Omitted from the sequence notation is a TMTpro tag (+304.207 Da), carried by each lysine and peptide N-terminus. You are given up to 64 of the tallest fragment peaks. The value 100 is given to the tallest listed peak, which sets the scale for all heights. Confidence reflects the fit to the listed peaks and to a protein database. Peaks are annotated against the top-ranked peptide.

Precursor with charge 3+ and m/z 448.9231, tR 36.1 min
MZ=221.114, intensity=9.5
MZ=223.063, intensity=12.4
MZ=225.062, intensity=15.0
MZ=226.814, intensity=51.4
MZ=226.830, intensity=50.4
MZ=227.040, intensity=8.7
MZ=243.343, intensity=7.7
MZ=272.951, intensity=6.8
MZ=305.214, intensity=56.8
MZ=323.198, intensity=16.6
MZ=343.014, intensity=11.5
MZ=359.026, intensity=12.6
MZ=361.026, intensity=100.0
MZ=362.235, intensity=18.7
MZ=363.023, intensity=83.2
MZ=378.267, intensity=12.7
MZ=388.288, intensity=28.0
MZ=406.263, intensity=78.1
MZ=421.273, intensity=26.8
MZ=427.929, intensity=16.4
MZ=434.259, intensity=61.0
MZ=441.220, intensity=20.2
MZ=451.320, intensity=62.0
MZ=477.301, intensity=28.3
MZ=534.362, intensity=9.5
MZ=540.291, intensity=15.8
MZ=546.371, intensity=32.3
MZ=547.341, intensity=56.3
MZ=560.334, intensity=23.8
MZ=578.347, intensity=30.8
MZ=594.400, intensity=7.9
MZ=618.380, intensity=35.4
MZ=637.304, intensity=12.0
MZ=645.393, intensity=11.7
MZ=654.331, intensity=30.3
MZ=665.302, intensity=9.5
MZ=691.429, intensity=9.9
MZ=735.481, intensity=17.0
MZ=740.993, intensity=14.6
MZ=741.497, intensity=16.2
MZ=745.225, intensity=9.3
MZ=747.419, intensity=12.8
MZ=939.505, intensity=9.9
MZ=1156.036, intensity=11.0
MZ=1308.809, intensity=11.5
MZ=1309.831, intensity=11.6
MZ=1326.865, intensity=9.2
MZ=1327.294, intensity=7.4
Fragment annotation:
- b1, 406.263
- whole tag, 305.214
- b3, 578.347
- y5, 654.331
- b2, 477.301
- b3-H2O, 560.334
- y3, 441.220
- y4, 540.291
- a1, 378.267
- y5-NH3, 637.304
- y8, 939.505
- b4, 691.429
- y3(2+), 221.114
Top candidate: TATLNVHER (0.99)
Modified residues: only the fixed ones
Calculated mass: 1343.7482 Da
Precursor error: -0.5 ppm
Bond coverage: 6 of 8
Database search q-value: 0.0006
Source protein: Putative lipopolysaccharide biosynthesis protein (Bd0618, Q6MQ65)
Location: 453-461
Species: Bdellovibrio bacteriovorus
Observed mass: 1343.747 Da
Order not shown by the fragments: H7-R9

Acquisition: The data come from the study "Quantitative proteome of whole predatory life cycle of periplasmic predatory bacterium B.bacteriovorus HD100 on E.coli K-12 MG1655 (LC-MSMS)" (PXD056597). The material is from Bdellovibrio bacteriovorus HD100. The sample: strain: HD100 and K-12 MG1655; material: cell pellet; genotype: wild type; medium: Ca/HEPES buffer. Protein digestion was performed with trypsin. Data were collected on Orbitrap Fusion Lumos.